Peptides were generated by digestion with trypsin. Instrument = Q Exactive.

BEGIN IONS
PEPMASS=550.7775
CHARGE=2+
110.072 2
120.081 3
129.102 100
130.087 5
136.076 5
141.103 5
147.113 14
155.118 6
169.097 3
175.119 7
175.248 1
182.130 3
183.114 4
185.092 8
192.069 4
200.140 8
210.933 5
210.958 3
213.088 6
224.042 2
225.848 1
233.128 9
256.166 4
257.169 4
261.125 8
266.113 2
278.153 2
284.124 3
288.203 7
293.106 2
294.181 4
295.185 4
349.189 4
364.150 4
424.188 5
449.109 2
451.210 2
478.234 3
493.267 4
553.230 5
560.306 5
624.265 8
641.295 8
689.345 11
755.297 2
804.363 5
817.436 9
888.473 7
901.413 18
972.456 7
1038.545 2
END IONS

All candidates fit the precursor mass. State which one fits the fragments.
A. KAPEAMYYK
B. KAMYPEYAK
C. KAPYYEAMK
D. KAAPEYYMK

Answer: C
Matched ions (b and y): 6 for A, 5 for B, 10 for C and 6 for D.

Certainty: 0.99
Explained peaks: 129.10 y1-H2O, 130.09 y1-NH3, 136.08 Y immonium, 147.11 y1, 182.13 b2-H2O, 183.11 b2-NH3, 200.14 b2, 261.13 y2-NH3, 278.15 y2, 349.19 y3, 364.15 int(YEA), 424.19 int(PYY), 451.21 y7++, 478.23 y4, 553.23 int(PYYE), 624.27 y5-NH3, 641.30 y5, 804.36 y6, 901.41 y7, 972.46 y8